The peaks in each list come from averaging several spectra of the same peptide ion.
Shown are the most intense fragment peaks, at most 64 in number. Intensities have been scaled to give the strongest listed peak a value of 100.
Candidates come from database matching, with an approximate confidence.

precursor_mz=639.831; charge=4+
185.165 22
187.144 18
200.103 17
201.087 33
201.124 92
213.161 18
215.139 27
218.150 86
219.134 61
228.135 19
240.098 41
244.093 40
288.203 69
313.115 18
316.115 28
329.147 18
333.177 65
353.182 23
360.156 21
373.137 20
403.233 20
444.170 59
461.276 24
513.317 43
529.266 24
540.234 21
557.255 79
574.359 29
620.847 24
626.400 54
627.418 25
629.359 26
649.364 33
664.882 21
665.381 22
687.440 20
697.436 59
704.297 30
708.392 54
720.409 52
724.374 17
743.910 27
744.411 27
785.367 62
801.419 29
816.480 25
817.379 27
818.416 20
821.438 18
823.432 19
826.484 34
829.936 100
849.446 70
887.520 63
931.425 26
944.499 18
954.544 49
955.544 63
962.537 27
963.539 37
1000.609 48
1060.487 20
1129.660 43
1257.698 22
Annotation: 218.150: y2; 333.177: y3; 461.276: y4; 574.359: y5; 687.440: y6; 816.480: y7; 887.520: y8; 1000.609: y9; 1129.660: y10; 1257.698: y11; 629.359: y11++; 664.882: y12++; 708.392: y13++; 743.910: y14++; 801.419: y15++; 829.936: y16++; 316.115: b3; 444.170: b4; 557.255: b5; 785.367: b7; 201.124: y2-NH3; 620.847: y11-NH3++; 821.438: y16-NH3++; 540.234: b5-NH3; 529.266: a5; 200.103: internal AQ; 201.087: internal AE; 244.093: internal GDA; 329.147: internal AQE; 373.137: internal DEQ; 665.381: y12++ isotope; 744.411: y14++ isotope
Proposed peptide: ADEQILDIGDASAQELAEILKN[Deamidated]AK [99%]
Modifications: deamidation on N22; Chemical formula: C109H182N28O42; Calculated monoisotopic mass: 2555.2966 Da; Share of listed intensity explained: 54%; Backbone bonds with an ion: 19 of 23

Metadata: Material from Escherichia coli was analysed. Precursor fragmentation: HCD.